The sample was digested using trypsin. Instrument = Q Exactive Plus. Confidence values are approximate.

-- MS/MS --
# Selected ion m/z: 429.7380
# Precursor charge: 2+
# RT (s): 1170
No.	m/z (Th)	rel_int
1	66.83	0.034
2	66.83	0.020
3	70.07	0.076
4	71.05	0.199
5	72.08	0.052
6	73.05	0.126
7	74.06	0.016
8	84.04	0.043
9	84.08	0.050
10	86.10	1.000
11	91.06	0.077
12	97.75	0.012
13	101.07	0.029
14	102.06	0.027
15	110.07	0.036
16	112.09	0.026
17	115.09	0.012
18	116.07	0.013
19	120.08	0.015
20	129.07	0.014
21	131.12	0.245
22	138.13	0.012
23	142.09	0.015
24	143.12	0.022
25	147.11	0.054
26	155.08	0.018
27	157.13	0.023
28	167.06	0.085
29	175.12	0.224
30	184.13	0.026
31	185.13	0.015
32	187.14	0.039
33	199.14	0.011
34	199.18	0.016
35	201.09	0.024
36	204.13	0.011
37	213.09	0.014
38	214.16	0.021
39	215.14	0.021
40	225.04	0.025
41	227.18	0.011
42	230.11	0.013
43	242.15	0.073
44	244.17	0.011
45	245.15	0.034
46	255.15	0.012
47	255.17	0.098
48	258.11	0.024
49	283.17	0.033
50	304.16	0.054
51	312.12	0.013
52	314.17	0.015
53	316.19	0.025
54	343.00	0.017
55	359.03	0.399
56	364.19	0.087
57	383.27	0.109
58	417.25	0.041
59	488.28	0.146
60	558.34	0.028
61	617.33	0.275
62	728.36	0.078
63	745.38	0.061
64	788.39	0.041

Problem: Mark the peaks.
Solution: y1 +R (175.12) | y2 +E (304.16) | y3 +L (417.25) | y4 +A (488.28) | y5 +E (617.33) | y6 +Q (745.38) | b2 +LQ (242.15) | y6-17 (728.36) | y6-18(2+) (364.19) | a2 (214.16) | int(AL-28) (157.13) | int(AL) (185.13) | int(EA) (201.09) | int(QE-28) (230.11) | int(QE) (258.11) | int(EAL) (314.17) | imm E-18 (84.04) | imm L/I (86.10) | imm Q (101.07) | imm E (102.06) | imm R-17 (112.09)

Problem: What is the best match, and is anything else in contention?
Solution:
#1 LQEALER (prob. 99%)

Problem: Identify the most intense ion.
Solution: mz=86.10; ion=imm L/I; description=the immonium ion of leucine or isoleucine

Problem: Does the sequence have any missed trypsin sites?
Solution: No, none.

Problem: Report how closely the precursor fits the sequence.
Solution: By calculation the m/z is 429.7376, which means an error of +0.9 ppm.